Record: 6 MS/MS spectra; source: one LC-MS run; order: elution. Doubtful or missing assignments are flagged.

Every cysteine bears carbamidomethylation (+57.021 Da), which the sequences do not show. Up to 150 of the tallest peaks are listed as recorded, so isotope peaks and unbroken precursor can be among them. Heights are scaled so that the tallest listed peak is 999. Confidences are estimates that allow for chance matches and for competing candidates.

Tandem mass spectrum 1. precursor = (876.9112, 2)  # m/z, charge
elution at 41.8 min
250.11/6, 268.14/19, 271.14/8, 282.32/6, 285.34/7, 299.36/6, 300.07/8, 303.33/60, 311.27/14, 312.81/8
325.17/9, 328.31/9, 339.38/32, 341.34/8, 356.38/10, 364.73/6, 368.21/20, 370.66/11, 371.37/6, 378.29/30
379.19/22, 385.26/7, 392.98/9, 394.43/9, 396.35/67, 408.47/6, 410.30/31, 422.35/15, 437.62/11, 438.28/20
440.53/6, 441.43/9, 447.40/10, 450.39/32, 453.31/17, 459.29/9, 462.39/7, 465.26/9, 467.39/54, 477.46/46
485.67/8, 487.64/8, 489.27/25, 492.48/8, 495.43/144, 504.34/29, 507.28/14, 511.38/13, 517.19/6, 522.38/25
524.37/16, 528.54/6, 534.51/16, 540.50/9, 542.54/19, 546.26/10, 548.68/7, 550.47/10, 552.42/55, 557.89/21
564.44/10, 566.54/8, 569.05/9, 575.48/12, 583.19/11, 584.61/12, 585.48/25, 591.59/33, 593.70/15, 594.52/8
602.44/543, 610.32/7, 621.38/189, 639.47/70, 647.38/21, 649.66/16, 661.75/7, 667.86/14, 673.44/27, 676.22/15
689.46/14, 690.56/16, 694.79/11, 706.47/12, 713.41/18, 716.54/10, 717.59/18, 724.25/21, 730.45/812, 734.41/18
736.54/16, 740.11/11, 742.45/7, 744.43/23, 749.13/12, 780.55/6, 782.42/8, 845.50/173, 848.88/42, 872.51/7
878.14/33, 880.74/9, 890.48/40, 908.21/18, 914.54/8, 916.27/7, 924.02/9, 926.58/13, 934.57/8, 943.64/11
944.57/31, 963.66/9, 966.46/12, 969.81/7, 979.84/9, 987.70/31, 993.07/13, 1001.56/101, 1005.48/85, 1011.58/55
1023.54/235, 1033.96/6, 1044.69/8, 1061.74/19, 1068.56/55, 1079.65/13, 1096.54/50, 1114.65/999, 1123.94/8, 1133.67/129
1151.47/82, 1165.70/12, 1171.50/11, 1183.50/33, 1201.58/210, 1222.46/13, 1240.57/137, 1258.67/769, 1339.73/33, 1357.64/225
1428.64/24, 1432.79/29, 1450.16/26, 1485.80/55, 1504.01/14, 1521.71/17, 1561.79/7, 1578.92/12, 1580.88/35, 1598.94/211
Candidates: no peptide assigned

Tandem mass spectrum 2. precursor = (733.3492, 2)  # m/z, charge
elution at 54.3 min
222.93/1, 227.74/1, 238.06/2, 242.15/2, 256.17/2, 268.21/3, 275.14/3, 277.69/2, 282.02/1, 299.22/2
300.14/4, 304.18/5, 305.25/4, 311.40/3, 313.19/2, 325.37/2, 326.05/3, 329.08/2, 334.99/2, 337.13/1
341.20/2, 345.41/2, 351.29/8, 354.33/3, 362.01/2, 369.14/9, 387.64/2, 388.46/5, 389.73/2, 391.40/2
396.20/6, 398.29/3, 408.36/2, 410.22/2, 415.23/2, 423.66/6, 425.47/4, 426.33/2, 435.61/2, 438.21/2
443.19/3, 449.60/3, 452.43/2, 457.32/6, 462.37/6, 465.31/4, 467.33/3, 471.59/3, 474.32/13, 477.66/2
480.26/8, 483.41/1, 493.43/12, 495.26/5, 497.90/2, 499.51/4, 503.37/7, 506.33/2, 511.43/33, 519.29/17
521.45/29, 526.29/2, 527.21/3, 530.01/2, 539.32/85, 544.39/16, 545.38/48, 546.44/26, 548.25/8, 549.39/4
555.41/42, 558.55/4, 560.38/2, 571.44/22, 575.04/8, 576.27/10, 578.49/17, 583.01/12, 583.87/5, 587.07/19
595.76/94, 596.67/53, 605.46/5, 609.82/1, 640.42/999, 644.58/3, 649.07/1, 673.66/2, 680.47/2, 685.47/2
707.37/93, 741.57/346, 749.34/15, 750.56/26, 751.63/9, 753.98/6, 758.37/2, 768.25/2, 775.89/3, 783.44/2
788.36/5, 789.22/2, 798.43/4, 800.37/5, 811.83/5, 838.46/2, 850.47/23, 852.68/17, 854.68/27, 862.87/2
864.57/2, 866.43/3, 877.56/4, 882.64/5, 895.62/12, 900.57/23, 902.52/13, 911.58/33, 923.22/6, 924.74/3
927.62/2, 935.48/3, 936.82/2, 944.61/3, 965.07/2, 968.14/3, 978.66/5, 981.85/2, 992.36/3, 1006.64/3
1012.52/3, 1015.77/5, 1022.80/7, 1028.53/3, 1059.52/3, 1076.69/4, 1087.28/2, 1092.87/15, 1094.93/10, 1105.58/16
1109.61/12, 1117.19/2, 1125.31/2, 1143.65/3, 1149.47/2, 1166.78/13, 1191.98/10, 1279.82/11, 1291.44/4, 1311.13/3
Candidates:
1) GEP[Oxidation]GPTGLP[Oxidation]GPP[Oxidation]GER | 0.70
Matched peaks: 555.41 is b6, 571.44 is y5, 640.42 is y13(2+), 707.37 is b8-H2O, 741.57 is y7, 854.68 is y8, 911.58 is y9

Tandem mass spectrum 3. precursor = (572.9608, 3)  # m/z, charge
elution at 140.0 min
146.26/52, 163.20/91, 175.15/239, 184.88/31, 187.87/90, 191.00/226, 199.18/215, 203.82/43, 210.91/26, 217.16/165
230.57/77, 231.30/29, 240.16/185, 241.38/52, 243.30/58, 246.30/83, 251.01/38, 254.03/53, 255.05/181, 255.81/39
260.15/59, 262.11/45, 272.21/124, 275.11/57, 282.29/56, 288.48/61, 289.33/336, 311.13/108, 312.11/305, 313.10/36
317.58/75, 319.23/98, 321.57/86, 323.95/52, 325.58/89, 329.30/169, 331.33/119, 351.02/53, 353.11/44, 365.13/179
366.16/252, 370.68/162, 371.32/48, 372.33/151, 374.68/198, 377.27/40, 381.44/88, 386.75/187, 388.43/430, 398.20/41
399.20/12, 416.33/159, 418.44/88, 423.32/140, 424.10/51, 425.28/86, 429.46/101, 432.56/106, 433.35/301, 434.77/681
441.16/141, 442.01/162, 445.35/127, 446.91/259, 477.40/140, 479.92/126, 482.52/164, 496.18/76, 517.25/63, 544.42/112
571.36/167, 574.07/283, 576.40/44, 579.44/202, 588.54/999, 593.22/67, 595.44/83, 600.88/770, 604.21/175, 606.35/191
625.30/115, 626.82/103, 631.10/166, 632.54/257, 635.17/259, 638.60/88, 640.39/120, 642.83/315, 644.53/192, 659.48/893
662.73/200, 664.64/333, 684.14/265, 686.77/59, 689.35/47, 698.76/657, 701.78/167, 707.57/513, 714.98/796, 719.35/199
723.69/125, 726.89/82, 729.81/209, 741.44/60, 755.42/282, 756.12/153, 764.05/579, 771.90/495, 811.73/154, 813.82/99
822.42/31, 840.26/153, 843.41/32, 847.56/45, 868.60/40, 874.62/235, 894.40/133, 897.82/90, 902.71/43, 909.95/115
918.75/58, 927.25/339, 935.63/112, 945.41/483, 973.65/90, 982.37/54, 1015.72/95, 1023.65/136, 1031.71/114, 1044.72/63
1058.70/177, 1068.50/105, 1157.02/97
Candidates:
1) [Carbamyl]-FLEQQNAALAAEVNR | 0.90
Matched peaks: 163.20 is a1, 175.15 is y1, 289.33 is y2, 371.32 is y3-NH3, 386.75 is y7(2+), 388.43 is y3, 433.35 is b3, 517.25 is y4, 588.54 is y5, 600.88 is b11(2+), 642.83 is y12(2+), 659.48 is y6, 689.35 is b5, 707.57 is y13(2+), 714.98 is b13(2+), 764.05 is y14(2+), 771.90 is b14(2+), 874.62 is b7, 945.41 is b8, 1058.70 is b9

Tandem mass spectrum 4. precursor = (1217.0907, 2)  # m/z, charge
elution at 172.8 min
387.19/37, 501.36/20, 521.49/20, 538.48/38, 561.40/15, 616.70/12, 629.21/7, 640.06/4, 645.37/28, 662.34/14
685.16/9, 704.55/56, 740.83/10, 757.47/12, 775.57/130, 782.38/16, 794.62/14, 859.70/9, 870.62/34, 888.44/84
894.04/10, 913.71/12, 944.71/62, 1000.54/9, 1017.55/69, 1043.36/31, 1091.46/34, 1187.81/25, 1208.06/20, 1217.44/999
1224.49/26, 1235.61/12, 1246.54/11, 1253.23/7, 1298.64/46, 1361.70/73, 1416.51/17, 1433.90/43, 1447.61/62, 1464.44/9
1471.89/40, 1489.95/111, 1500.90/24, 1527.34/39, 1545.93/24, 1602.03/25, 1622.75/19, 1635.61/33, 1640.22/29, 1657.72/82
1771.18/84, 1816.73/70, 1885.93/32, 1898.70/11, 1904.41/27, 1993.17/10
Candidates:
1) [Carbamyl]-DVASLSSQLQDTQELLQEETR | 0.35
Matched peaks: 387.19 is y3-H2O, 501.36 is a5, 645.37 is y5-NH3, 662.34 is y5, 757.47 is y6-H2O, 775.57 is y6, 870.62 is y7-H2O, 888.44 is y7, 944.71 is b9, 1000.54 is y8-NH3, 1017.55 is y8, 1187.81 is b11, 1208.06 is precursor-H2O(2+), 1246.54 is y10, 1361.70 is y11, 1416.51 is b13, 1489.95 is y12, 1545.93 is b14

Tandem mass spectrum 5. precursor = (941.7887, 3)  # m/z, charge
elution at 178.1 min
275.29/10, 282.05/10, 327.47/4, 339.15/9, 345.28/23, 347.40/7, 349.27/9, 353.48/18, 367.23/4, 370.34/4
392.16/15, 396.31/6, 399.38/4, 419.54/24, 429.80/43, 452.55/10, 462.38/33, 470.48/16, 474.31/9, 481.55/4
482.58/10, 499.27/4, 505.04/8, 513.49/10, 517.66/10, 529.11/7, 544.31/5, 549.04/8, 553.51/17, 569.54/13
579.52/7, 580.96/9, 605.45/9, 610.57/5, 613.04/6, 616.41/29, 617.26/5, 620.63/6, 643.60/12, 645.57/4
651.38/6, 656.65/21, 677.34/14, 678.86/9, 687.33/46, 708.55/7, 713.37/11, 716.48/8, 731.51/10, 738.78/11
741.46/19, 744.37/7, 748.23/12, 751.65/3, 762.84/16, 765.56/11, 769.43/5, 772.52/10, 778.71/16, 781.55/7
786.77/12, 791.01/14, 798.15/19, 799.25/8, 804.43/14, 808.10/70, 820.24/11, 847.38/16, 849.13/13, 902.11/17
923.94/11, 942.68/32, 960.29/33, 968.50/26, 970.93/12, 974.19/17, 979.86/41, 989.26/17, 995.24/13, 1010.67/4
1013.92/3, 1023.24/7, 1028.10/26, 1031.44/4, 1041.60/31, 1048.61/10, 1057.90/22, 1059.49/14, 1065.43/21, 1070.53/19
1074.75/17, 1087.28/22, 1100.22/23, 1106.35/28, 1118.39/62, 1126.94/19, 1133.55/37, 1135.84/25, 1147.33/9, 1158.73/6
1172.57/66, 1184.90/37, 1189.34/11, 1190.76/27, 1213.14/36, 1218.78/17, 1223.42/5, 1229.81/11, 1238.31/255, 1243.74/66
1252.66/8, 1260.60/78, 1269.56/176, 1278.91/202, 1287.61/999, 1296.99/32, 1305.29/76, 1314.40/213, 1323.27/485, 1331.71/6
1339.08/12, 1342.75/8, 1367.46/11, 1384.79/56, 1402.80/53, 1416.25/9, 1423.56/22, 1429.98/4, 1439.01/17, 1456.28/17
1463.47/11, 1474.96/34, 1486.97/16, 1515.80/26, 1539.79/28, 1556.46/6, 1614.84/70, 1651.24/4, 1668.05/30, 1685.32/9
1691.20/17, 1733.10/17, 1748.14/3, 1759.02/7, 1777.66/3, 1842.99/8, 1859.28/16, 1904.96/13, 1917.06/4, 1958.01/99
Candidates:
1) TEDSGLQTQVIAAATQCALSTSQLVAC | 0.90
Matched peaks: 462.38 is y4, 808.10 is b16(2+), 979.86 is b19(2+), 1041.60 is b10-H2O, 1172.57 is b11, 1238.31 is b24(2+), 1243.74 is b12, 1278.91 is b25-H2O(2+), 1287.61 is b25(2+), 1314.40 is b26-H2O(2+), 1323.27 is b26(2+), 1614.84 is b16

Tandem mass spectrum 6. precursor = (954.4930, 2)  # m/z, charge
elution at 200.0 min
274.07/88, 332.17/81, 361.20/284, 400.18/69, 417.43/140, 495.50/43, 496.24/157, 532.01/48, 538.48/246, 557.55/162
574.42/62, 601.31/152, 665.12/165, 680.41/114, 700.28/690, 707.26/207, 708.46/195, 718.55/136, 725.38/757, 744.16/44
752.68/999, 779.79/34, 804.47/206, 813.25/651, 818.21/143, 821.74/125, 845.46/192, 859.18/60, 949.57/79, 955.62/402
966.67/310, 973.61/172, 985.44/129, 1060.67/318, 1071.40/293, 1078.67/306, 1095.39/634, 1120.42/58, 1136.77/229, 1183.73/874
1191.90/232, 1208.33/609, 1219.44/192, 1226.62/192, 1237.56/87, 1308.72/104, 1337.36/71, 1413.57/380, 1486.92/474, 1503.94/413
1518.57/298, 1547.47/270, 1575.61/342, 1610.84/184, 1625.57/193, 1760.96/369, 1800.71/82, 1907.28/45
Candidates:
1) [Carbamyl]-TLFPVVLEQLDDYNAK | 0.90
Matched peaks: 332.17 is y3, 601.31 is b5, 700.28 is b6, 707.26 is y6-H2O, 725.38 is y6, 752.68 is y13(2+), 813.25 is b7, 949.57 is y8-NH3, 966.67 is y8, 1095.39 is y9, 1183.73 is b10, 1208.33 is y10, 1413.57 is b12, 1503.94 is y13

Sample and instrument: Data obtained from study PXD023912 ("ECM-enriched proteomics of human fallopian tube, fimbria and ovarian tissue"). Taxonomy: Homo sapiens. Sample details: material: fallopian tube (proximal); clinical group: healthy; extract: ECM-enriched fraction. Cleavage enzyme: trypsin. Acquisition instrument: Q Exactive. Fragment m/z values are accurate only to about 0.5.